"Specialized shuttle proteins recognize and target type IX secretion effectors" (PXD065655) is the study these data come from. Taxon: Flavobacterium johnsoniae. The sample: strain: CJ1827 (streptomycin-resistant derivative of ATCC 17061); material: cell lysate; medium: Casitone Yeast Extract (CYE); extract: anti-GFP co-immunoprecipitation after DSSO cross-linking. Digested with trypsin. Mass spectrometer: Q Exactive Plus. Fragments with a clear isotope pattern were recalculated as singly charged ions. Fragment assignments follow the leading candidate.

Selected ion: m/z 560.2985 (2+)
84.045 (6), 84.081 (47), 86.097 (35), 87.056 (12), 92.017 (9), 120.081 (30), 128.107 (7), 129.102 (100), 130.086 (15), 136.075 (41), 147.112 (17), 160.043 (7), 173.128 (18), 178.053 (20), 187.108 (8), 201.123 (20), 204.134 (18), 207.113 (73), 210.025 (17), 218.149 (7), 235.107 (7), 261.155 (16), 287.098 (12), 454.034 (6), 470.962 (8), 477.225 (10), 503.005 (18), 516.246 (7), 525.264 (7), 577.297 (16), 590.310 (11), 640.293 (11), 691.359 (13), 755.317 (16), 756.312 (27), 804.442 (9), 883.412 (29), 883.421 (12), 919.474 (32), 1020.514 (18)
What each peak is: 84.081: immonium K-NH3; 86.097: immonium L/I; 129.102: y1-H2O; 130.086: y1-NH3; 147.112: y1; 173.128: a2; 187.108: y2-NH3; 201.123: b2; 204.134: y2; 477.225: y4; 590.310: y5; 691.359: y6; 804.442: y7; 919.474: y8; 1020.514: y9
Match: VTDLTLSE(cam)GK
Match confidence: 0.70
Alternatives: none close
Neutral mass: 1118.582 Da